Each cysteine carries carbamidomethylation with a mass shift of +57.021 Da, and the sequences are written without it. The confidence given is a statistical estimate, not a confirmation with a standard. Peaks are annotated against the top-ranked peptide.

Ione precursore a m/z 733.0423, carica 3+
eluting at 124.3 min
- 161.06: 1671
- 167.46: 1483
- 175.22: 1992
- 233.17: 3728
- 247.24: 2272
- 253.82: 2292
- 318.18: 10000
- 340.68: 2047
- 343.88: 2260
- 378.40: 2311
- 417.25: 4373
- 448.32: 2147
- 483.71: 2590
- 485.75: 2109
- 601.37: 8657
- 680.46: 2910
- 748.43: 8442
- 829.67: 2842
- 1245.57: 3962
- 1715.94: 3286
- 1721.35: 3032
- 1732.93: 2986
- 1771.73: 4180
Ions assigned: a2 233.17, b3 318.18, y4 417.25, y6 601.37, y7 748.43
Ranked matches:
1. FLGLTETANNDCLFAIVGNK, 60%
Precursor neutral mass: 2196.105 Da

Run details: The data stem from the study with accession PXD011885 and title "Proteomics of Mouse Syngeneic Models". The sample analysed here came from Mus musculus. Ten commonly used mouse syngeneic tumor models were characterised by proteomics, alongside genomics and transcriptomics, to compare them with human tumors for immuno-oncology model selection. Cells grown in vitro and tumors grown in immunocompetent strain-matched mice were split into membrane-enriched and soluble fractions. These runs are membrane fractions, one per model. Sample conditions: strain: RENCA; tumor type: renal cancer; extract: membrane-enriched fraction. Enzymatic digestion was performed using trypsin. MS/MS on Q Exactive, fragmentation by HCD.